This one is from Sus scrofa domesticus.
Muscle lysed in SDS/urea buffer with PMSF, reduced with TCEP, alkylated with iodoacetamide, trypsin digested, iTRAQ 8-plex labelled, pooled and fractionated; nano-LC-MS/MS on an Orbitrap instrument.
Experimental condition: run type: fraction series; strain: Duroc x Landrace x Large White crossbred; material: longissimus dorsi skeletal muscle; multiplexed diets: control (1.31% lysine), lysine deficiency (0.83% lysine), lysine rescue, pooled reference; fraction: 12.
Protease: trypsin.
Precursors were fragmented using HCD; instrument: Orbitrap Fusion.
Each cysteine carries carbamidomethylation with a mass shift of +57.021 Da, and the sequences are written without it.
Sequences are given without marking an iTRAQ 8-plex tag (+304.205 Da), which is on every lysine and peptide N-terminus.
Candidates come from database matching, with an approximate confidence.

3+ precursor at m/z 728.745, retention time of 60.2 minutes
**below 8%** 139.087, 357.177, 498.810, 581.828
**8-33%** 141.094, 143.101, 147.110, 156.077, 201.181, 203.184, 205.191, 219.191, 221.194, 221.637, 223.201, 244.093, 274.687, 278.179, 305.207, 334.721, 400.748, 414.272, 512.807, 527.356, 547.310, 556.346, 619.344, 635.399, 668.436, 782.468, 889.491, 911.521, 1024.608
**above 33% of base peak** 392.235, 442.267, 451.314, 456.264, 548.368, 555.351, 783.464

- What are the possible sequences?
  HIIDQLSSGFFSPK
Estimated confidence: firm, 99%

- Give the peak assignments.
  221.637 b1 2+
244.093 int DQ
274.687 y2 2+
278.179 b2 2+
334.721 b3 2+
357.177 int IDQ
392.235 b4 2+
414.272 a1
442.267 b1
451.314 y1
456.264 b5 2+
512.807 b6 2+
527.356 a2
547.310 b7-H2O 2+
548.368 y2
555.351 b2
619.344 b9-H2O 2+
635.399 y3
668.436 b3
782.468 y4
783.464 b4
911.521 b5
1024.608 b6

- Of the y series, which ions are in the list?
  y1, y2, y3 and y4.

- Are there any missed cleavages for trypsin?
  It has none.

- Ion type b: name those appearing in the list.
  b1, b2, b3, b4, b5 and b6.

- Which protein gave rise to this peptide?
  Alpha-1,4 glucan phosphorylase (A0A8D2C2H4), residues 1268 to 1281 (other genes whose proteins hold it: 9).